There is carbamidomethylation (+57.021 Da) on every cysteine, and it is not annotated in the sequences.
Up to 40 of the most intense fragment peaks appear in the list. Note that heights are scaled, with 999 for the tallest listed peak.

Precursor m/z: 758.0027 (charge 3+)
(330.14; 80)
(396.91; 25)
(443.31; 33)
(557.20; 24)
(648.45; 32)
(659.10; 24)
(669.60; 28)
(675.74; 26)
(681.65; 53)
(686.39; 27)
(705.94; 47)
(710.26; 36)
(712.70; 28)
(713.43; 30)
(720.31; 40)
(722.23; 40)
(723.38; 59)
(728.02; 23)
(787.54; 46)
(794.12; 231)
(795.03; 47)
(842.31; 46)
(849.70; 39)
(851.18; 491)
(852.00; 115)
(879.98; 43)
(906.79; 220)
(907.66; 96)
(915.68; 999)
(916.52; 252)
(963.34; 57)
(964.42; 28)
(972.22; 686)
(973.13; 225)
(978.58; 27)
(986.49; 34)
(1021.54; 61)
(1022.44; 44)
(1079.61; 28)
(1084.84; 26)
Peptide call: DDVIENAPTTHTEEYSGEEK(+8)
ID confidence: 99%
Runners-up: none in contention
Formula: C88[13C]6H142N22[15N]2O41; Share of listed intensity explained: 65%; Cleavages seen: 8 of 19; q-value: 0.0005; Protein match: Protein arginine N-methyltransferase 5 (Prmt5, A0A0R4J049); Species: Mus musculus
Ion assignments:
(330.14; 80) [b3]
(396.91; 25) [?]
(443.31; 33) [b4]
(557.20; 24) [y5]
(648.45; 32) [?]
(659.10; 24) [?]
(669.60; 28) [?]
(675.74; 26) [?]
(681.65; 53) [?]
(686.39; 27) [b6]
(705.94; 47) [?]
(710.26; 36) [?]
(712.70; 28) [?]
(713.43; 30) [?]
(720.31; 40) [y6]
(722.23; 40) [?]
(723.38; 59) [?]
(728.02; 23) [?]
(787.54; 46) [?]
(794.12; 231) [y14(2+)]
(795.03; 47) [?]
(842.31; 46) [?]
(849.70; 39) [?]
(851.18; 491) [y15(2+)]
(852.00; 115) [?]
(879.98; 43) [?]
(906.79; 220) [y16-H2O(2+) or y16-NH3(2+)]
(907.66; 96) [?]
(915.68; 999) [y16(2+)]
(916.52; 252) [?]
(963.34; 57) [?]
(964.42; 28) [?]
(972.22; 686) [y17(2+)]
(973.13; 225) [?]
(978.58; 27) [y8]
(986.49; 34) [?]
(1021.54; 61) [y18(2+)]
(1022.44; 44) [?]
(1079.61; 28) [?]
(1084.84; 26) [?]

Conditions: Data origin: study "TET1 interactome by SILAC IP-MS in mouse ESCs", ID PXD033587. The origin of the sample is Mus musculus. Sample conditions: material: embryonic stem cells; silac mix: empty vector IP (light) vs Tet1 FLAG IP (heavy). The peptides result from digestion with trypsin. Mass spectrometer: LTQ Orbitrap Velos. Fragmentation method: CID. The fragment scans are low resolution (about ±0.5 m/z).